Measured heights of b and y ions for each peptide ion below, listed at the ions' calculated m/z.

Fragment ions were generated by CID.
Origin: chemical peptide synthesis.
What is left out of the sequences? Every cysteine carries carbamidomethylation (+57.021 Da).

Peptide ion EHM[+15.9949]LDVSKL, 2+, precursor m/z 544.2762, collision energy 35
  478.73; 100 (b8(2+))
  821.44; 72 (y7)
  446.30; 65 (y4)
  527.23; 58 (b4)
  479.75; 51 (y8(2+))
  828.36; 47 (b7)
  347.23; 45 (y3)
  561.32; 34 (y5)
  741.32; 33 (b6)
  674.41; 32 (y6)
  642.26; 31 (b5)
  260.20; 21 (y2)
  267.11; 21 (b2)
  414.14; 16 (b3)
  956.45; 5 (b8)
  371.17; 3 (b6(2+))
  337.71; 1 (y6(2+))
  281.17; 1 (y5(2+))
  321.63; 1 (b5(2+))
  411.23; 1 (y7(2+))

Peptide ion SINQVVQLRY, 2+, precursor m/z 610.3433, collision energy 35
  519.81; 100 (b9(2+))
  678.39; 55 (y5)
  510.29; 49 (y8(2+))
  579.32; 36 (y4)
  338.18; 35 (y2)
  542.29; 25 (b5)
  451.27; 22 (y3)
  777.46; 17 (y6)
  882.50; 17 (b8)
  1019.56; 12 (y8)
  641.36; 12 (b6)
  769.42; 9 (b7)
  905.52; 7 (y7)
  443.22; 5 (b4)
  1038.61; 4 (b9)
  315.17; 3 (b3)
  201.12; 2 (b2)
  182.08; 1 (y1)
  453.26; 1 (y7(2+))
  566.83; 1 (y9(2+))

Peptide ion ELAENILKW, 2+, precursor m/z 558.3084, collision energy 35
  333.19; 100 (y2)
  911.52; 69 (b8)
  205.10; 64 (y1)
  446.28; 50 (y3)
  783.42; 32 (b7)
  673.40; 27 (y5)
  873.48; 25 (y7)
  670.34; 15 (b6)
  802.45; 13 (y6)
  437.25; 7 (y7(2+))
  243.13; 7 (b2)
  456.26; 3 (b8(2+))
  443.21; 2 (b4)
  314.17; 2 (b3)
  401.73; 2 (y6(2+))
  493.79; 1 (y8(2+))
  986.57; 1 (y8)
  337.21; 1 (y5(2+))
  280.18; 1 (y4(2+))

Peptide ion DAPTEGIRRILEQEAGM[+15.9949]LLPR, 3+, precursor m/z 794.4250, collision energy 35
  773.43; 100 (y7)
  676.37; 3 (b12(2+))
  1055.55; 2 (b19(2+))
  999.01; 1 (b18(2+))
  999.05; 1 (y17(2+))
  902.48; 1 (y8)
  1030.54; 1 (y9)
  804.92; 1 (b14(2+))
  840.42; 1 (b8)
  840.44; 1 (b15(2+))
  942.47; 1 (b17(2+))
  702.40; 1 (y6)
  771.43; 1 (y13(2+))
  934.53; 1 (y16(2+))
  740.40; 1 (b13(2+))
  611.85; 1 (b11(2+))
  498.34; 1 (y4)
  498.76; 1 (b9(2+))
  693.38; 1 (y12(2+))
  906.02; 1 (y15(2+))
  272.17; 1 (y2)
  385.17; 1 (b4)
  385.26; 1 (y3)
  1104.08; 1 (b20(2+))
  868.95; 1 (b16(2+))
  645.38; 1 (y5)
  849.48; 1 (y14(2+))
  555.31; 1 (b10(2+))
  1159.58; 1 (y10)
  996.52; 1 (b9)
  1109.61; 1 (b10)
  636.83; 1 (y11(2+))
  1098.10; 1 (y19(2+))
  1049.58; 1 (y18(2+))
  284.12; 1 (b3)
  571.24; 1 (b6)
  1133.62; 1 (y20(2+))
  1272.66; 1 (y11)
  580.29; 1 (y10(2+))
  387.22; 1 (y7(2+))
  1385.75; 1 (y12)
  1351.73; 1 (b12)
  323.19; 1 (y5(2+))
  1222.69; 1 (b11)
  514.21; 1 (b5)

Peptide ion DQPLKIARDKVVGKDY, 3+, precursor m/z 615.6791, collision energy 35
  801.47; 100 (y14(2+))
  710.92; 15 (b13(2+))
  774.96; 13 (b14(2+))
  832.48; 11 (b15(2+))
  696.40; 8 (y12(2+))
  632.36; 6 (y11(2+))
  632.87; 6 (b11(2+))
  244.09; 5 (b2)
  752.95; 5 (y13(2+))
  581.29; 4 (y5)
  583.34; 4 (b10(2+))
  682.41; 4 (b12(2+))
  575.81; 4 (y10(2+))
  482.22; 3 (y4)
  808.46; 3 (y7)
  519.29; 3 (b9(2+))
  297.11; 3 (y2)
  680.36; 3 (y6)
  461.78; 2 (b8(2+))
  462.25; 2 (y8(2+))
  766.45; 2 (b7)
  923.48; 2 (y8)
  922.55; 1 (b8)
  582.32; 1 (b5)
  404.73; 1 (y7(2+))
  182.08; 1 (y1)
  695.41; 1 (b6)
  540.30; 1 (y9(2+))
  425.20; 1 (y3)
  454.23; 1 (b4)
  341.15; 1 (b3)
  1037.57; 1 (b9)
  1264.74; 1 (b11)
  1150.62; 1 (y10)
  865.50; 1 (y15(2+))
  1263.71; 1 (y11)
  1165.67; 1 (b10)
  1079.58; 1 (y9)
  1363.81; 1 (b12)
  291.15; 1 (y5(2+))
  348.21; 1 (b6(2+))
  1391.80; 1 (y12)
  1420.83; 1 (b13)
  213.11; 1 (y3(2+))

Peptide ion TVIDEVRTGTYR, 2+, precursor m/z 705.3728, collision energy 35
  491.26; 100 (y8(2+))
  426.74; 56 (y7(2+))
  597.30; 33 (y5)
  496.25; 12 (y4)
  1235.63; 8 (b11)
  605.31; 8 (y10(2+))
  813.45; 8 (b7)
  548.77; 6 (y9(2+))
  1072.56; 4 (b10)
  654.85; 4 (y11(2+))
  338.18; 4 (y2)
  657.35; 4 (b6)
  429.23; 3 (b4)
  852.47; 3 (y7)
  558.28; 3 (b5)
  971.52; 2 (b9)
  201.12; 2 (b2)
  753.40; 1 (y6)
  439.23; 1 (y3)
  314.21; 1 (b3)
  618.32; 1 (b11(2+))
  377.20; 1 (y6(2+))
  486.26; 1 (b9(2+))
  1209.62; 1 (y10)
  1096.54; 1 (y9)
  981.51; 1 (y8)
  407.23; 1 (b7(2+))

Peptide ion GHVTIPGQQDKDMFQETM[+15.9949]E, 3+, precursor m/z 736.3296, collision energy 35
  906.42; 100 (b16(2+))
  906.89; 100 (y15(2+))
  841.90; 91 (b15(2+))
  956.95; 87 (b17(2+))
  957.42; 87 (y16(2+))
  777.87; 69 (b14(2+))
  1030.46; 51 (b18(2+))
  704.34; 43 (b13(2+))
  653.24; 25 (y5)
  850.35; 18 (y14(2+))
  638.82; 17 (b12(2+))
  508.29; 17 (b5)
  396.14; 16 (y3)
  295.10; 14 (y2)
  800.31; 14 (y6)
  709.28; 11 (y11(2+))
  525.19; 10 (y4)
  662.36; 8 (b7)
  581.30; 5 (b11(2+))
  605.34; 5 (b6)
  790.42; 4 (b8)
  918.48; 4 (b9)
  1006.95; 4 (y17(2+))
  1046.38; 4 (y8)
  645.25; 3 (y10(2+))
  773.31; 3 (y12(2+))
  395.20; 3 (b4)
  294.16; 2 (b3)
  1033.51; 2 (b10)
  517.26; 2 (b10(2+))
  1289.50; 1 (y10)
  1174.48; 1 (y9)
  1161.60; 1 (b11)
  1407.67; 1 (b13)
  1075.48; 1 (y18(2+))
  1417.56; 1 (y11)
  1554.74; 1 (b14)
  1276.63; 1 (b12)
  303.17; 1 (b6(2+))
  1682.80; 1 (b15)
  1602.64; 1 (y13)

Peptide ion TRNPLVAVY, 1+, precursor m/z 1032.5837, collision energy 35
  851.51; 100 (b8)
  752.44; 25 (b7)
  372.20; 14 (b3)
  681.40; 11 (b6)
  931.54; 6 (y8)
  582.34; 4 (b5)
  661.39; 3 (y6)
  775.43; 1 (y7)
  564.34; 1 (y5)
  451.26; 1 (y4)
  469.25; 1 (b4)
  352.19; 1 (y3)